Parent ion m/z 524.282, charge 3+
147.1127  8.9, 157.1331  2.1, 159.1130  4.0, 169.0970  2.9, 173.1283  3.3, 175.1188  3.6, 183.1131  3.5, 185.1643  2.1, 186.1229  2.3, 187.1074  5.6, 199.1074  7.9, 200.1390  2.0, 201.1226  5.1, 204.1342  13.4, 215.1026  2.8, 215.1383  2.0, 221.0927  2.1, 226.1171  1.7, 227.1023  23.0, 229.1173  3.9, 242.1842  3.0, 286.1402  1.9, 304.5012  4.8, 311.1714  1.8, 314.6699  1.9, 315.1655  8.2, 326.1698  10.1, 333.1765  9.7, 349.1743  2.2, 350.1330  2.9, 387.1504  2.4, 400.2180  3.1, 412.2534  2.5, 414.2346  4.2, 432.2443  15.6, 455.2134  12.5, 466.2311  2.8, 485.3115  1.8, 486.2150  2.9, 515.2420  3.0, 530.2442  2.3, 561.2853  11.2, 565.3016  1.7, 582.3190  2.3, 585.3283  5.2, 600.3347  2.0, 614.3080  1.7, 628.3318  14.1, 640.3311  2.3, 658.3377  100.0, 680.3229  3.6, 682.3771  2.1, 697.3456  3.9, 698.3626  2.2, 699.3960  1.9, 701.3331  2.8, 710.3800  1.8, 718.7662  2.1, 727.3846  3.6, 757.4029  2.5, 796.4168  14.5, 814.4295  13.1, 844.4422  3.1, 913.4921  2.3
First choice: IKGDVDVSVPEVEGK (confidence 0.99)
Modifications: none
Formula: C68H115N17O25
Matched intensity: 79%
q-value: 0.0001
Protein match: Neuroblast differentiation-associated protein AHNAK (AHNAK, Q09666)
Residues: 2467-2481
Protein's organism: Homo sapiens
Observed mass: 1569.824 Da
Order taken from the database: I1-K2, G3-D4, V5-D6
Peaks accounted for:
ion	m/z
y1	147.11
y2-H2O	186.12
y2-NH3	187.11
b4-NH3++	199.11
internal-EV-CO	201.12
y2	204.13
internal-DV	215.10
internal-PE	227.10
internal-EV	229.12
b2	242.18
internal-VEG	286.14
b6++	314.67
y3-H2O	315.17
internal-VPE	326.17
y3	333.18
internal-GDVD	387.15
internal-KGDV	400.22
b4	414.23
y4	432.24
internal-PEVE	455.21
y5	561.29
a6	600.33
b6	628.33
y6-H2O	640.33
y6	658.34
b7-NH3	710.38
b7	727.38
y7	757.40
b8-H2O	796.42
b8	814.43
y8	844.44
b9	913.49

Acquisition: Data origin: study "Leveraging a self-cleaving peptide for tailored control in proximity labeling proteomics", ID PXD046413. Biological source: Homo sapiens. Sample details: material: cells; extract: streptavidin pull-down of biotinylated proteins. Proteins were subjected to digestion with trypsin. The instrument used was Q Exactive HF. Fragment peaks have been charge-reduced to 1+ wherever their charge could be determined.